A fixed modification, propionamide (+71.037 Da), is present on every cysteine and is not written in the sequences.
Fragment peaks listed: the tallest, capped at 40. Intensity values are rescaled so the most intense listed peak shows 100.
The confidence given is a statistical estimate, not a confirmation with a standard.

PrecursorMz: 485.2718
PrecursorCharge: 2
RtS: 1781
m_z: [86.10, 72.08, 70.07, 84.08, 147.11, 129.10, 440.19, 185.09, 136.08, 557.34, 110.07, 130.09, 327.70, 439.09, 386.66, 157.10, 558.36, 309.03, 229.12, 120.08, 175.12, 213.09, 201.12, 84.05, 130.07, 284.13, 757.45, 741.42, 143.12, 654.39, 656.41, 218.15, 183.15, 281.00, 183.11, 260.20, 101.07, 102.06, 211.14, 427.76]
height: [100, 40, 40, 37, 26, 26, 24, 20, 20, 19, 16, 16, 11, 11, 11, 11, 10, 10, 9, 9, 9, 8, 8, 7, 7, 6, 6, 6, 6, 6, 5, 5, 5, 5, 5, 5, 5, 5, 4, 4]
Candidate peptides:
1. DPAQGQLLK | near certain
Monoisotopic mass: 968.5291 Da
Protein: Glycerol-3-phosphate dehydrogenase [NAD(+)], cytoplasmic (GPD1, P21695)
Location: 170-178
Species: Homo sapiens
Measured neutral mass: 968.529 Da
Order taken from the database: G5-L7
Fragment matches: 147.11 is y1 | 260.20 is y2 | 558.36 is y5 | 757.45 is y7 | 427.76 is y8^2+ | 213.09 is b2 | 284.13 is b3 | 129.10 is y1-18 | 130.09 is y1-17 | 185.09 is a2 | 70.07 is imm(P) | 84.05 is imm(Q-17) | 84.08 is imm(K-17) | 86.10 is imm(L/I) | 101.07 is imm(Q)

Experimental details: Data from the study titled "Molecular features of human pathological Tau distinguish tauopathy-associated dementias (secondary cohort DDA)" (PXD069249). The biological source of the sample is Homo sapiens. Conditions of this sample: material: brain tissue, Brodmann area 39; extract: sarkosyl-insoluble fraction; clinical group: progressive supranuclear palsy. Protease used: trypsin. Spectra were recorded on Q Exactive HF using HCD fragmentation.